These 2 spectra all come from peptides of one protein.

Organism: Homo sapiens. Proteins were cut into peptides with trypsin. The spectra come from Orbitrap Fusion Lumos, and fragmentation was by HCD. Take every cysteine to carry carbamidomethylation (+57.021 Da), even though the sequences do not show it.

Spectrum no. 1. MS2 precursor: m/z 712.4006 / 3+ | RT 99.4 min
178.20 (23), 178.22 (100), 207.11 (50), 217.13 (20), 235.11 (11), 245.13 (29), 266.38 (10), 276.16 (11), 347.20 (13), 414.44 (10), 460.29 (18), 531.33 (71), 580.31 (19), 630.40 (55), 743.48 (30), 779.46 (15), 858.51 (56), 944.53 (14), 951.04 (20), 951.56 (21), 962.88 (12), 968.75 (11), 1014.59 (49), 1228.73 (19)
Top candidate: SFPFVSK(gg)TLGVDLVALATR
P(correct): 0.99
Peak annotations:
178.20 23 unknown
178.22 100 unknown
207.11 50 a2
217.13 20 int(FP-CO)
235.11 11 b2
245.13 29 int(FP)
266.38 10 unknown
276.16 11 y2
347.20 13 y3
414.44 10 unknown
460.29 18 y4
531.33 71 y5
580.31 19 unknown
630.40 55 y6
743.48 30 y7
779.46 15 y14++
858.51 56 y8
944.53 14 unknown
951.04 20 y17++
951.56 21 unknown
962.88 12 unknown
968.75 11 unknown
1014.59 49 y10
1228.73 19 y12

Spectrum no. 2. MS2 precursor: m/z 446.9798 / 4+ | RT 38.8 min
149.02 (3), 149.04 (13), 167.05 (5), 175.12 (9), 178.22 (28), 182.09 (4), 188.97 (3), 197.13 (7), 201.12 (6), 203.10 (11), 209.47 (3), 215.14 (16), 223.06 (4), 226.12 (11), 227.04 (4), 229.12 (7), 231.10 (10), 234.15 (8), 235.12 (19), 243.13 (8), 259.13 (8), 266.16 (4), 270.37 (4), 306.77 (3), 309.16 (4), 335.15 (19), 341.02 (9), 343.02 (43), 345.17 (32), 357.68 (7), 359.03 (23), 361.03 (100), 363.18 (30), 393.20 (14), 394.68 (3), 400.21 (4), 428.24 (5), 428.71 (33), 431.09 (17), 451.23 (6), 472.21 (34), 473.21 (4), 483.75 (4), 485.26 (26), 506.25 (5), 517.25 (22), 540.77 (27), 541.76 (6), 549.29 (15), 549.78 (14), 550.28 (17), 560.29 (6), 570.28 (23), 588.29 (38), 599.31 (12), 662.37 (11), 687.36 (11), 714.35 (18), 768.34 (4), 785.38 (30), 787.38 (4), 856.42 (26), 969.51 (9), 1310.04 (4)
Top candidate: HPQPGAVELAAK(gg)HCR
P(correct): 0.99
Peak annotations:
149.02 3 unknown
149.04 13 unknown
167.05 5 unknown
175.12 9 y1
178.22 28 unknown
182.09 4 b3++
188.97 3 unknown
197.13 7 unknown
201.12 6 int(VE-CO)
203.10 11 unknown
209.47 3 unknown
215.14 16 int(EL-CO)
223.06 4 unknown
226.12 11 int(PQ)
227.04 4 unknown
229.12 7 int(VE)
231.10 10 unknown
234.15 8 unknown
235.12 19 b2
243.13 8 int(EL)
259.13 8 b5++
266.16 4 unknown
270.37 4 unknown
306.77 3 unknown
309.16 4 unknown
335.15 19 y2
341.02 9 unknown
343.02 43 unknown
345.17 32 b3-H2O
357.68 7 y4++
359.03 23 unknown
361.03 100 unknown
363.18 30 b3
393.20 14 y5++
394.68 3 unknown
400.21 4 unknown
428.24 5 unknown
428.71 33 y6++
431.09 17 unknown
451.23 6 int(PQPGA)
472.21 34 y3
473.21 4 unknown
483.75 4 unknown
485.26 26 y7++
506.25 5 unknown
517.25 22 b5
540.77 27 y8-H2O++
541.76 6 unknown
549.29 15 unknown
549.78 14 y8++
550.28 17 y8++ isotope
560.29 6 a6
570.28 23 b6-H2O
588.29 38 b6
599.31 12 y9++
662.37 11 unknown
687.36 11 b7
714.35 18 y4
768.34 4 unknown
785.38 30 y5
787.38 4 unknown
856.42 26 y6
969.51 9 y7
1310.04 4 unknown

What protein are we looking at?
Multifunctional protein CAD (CAD, P27708).